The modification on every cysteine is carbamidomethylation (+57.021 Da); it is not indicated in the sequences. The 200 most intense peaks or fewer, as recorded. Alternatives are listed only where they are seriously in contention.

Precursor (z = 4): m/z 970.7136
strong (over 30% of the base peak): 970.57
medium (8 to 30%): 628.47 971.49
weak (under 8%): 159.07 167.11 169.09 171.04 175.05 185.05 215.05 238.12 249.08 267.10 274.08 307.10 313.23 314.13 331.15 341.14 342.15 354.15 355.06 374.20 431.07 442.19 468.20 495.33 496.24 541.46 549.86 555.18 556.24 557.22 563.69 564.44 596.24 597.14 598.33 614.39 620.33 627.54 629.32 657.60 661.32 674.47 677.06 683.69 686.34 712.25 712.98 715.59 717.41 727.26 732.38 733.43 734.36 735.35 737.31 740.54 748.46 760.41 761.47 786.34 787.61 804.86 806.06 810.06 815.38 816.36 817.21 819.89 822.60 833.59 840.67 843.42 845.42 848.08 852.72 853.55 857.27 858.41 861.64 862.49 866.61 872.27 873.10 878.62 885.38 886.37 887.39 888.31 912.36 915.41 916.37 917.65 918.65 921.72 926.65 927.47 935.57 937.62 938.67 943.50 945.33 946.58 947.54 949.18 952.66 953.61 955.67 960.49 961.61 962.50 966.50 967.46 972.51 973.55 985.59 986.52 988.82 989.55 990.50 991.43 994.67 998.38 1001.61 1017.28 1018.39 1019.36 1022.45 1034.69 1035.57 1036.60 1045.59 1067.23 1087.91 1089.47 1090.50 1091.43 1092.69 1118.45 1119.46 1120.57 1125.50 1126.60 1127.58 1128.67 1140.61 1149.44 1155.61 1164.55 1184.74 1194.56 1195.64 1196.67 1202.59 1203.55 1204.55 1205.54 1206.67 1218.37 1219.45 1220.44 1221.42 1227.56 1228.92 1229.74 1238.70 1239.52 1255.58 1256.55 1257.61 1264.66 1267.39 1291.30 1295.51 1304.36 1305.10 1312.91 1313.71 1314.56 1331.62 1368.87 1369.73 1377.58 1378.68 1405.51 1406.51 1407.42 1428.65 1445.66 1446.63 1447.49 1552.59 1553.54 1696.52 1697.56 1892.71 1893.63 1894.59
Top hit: R[+10.0083]PPNSVVTQHEPAGQNEK[+8.0142]PVGSFWTTMAEEDEQR[+10.0083] (confidence 99%)
Formula: C146[13C]18H251N39[15N]10O57S
Calculated monoisotopic mass: 3878.8277 Da
Precursor error: -0.6 ppm
Intensity explained: 23%
Backbone bonds with an ion: 23 of 33
Species: Homo sapiens
Stretches of unproven order: R1-N4, S5-V6, T8-Q9, A13-Q15, N16-E17, P19-V20, G21-S22
Assignments:
b11++ 628.47
b9 989.55
y10 1219.45
y9 1118.45
y23++ 1312.91
b11 1255.58
y7 886.37
b10++ 563.69
y25++ 1445.66
y10 13C 1220.44
b17++ 926.65
b11 13C 1256.55
b9 13C 990.50
y8 1017.28
y6 815.38
y7 13C 887.39
y9 13C 1119.46
b10 1126.60
y11 1405.51
b18++ 994.67
y5 686.34
y3 442.19
y2 313.23
b7 760.41
y16 1892.71
y1 185.05
y16 13C 1893.63
b15++ 804.86
y4 557.22
parent-H2O++++ 966.50
b20++ 1092.69
b10 13C 1127.58
b22++ 1164.55
y11 13C 1406.51
b6 661.32
y12 1552.59
b4++ 238.12
imm. W 159.07
b6++ 331.15
b24++ 1331.62
y22++ 1264.66
b7 13C 761.47
y12 13C 1553.54
y24++ 1377.58
y1-H2O 167.11

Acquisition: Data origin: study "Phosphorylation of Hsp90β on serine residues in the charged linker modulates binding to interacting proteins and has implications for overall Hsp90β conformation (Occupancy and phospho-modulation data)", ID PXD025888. The sample under study is from Homo sapiens. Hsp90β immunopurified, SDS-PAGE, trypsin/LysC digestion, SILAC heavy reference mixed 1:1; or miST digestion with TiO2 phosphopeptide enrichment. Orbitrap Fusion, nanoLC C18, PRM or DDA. Run on Orbitrap Fusion. Fragment m/z values are accurate only to about 0.5.